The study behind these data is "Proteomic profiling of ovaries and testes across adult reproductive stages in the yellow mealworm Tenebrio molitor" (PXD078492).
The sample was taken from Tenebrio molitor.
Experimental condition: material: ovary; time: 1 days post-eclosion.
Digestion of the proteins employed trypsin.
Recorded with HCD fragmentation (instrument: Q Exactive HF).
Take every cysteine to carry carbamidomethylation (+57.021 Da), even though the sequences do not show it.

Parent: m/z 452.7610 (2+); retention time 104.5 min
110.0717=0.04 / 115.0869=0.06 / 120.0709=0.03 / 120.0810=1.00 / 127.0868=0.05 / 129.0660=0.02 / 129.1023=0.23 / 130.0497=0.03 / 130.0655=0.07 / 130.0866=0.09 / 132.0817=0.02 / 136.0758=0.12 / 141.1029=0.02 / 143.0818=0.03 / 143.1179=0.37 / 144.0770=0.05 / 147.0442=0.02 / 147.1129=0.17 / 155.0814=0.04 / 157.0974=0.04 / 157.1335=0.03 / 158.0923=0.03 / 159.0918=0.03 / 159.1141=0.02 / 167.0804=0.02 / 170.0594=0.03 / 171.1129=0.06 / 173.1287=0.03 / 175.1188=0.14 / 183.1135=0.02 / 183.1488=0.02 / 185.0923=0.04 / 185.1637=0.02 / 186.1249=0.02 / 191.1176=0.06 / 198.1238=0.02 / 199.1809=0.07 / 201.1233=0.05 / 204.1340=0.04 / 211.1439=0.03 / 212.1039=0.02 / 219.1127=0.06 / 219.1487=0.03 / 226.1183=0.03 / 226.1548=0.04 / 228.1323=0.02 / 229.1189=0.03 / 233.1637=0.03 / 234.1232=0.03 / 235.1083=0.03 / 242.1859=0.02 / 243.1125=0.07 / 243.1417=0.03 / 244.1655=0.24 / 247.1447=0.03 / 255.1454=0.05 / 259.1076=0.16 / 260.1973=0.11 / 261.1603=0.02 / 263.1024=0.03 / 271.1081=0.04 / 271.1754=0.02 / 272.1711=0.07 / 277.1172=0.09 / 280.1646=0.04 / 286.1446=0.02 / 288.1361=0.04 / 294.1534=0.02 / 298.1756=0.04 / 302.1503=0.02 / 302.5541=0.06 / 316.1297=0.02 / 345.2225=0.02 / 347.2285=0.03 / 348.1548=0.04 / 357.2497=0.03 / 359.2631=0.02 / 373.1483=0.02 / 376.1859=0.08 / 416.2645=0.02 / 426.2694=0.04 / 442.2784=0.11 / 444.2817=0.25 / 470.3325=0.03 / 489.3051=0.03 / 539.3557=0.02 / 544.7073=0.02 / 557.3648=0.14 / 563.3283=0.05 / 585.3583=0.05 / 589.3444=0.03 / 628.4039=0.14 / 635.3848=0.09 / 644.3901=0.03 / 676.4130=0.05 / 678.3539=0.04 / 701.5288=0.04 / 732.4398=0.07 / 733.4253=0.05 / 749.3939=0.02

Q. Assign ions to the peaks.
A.
- y1 +K, 147.1129
- y2 +P, 244.1655
- y3 +L, 357.2497
- y4 +S, 444.2817
- y5 +L, 557.3648
- y6 +A, 628.4039
- b2 +EF, 277.1172
- b3 +A, 348.1548
- y1-H2O, 129.1023
- y1-NH3, 130.0866
- y2-H2O, 226.1548
- y4-H2O, 426.2694
- y5-H2O, 539.3557
- b2-H2O, 259.1076
- SLP-H2O internal, 280.1646
- SLP internal, 298.1756
- imm F, 120.0810

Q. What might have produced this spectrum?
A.
#1 EFALSLPK	0.99

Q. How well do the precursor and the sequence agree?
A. Theory gives m/z 452.7606; the error is then +1.0 ppm.

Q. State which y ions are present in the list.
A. y1, y2, y3, y4, y5 and y6.

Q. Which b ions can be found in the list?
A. b2 and b3.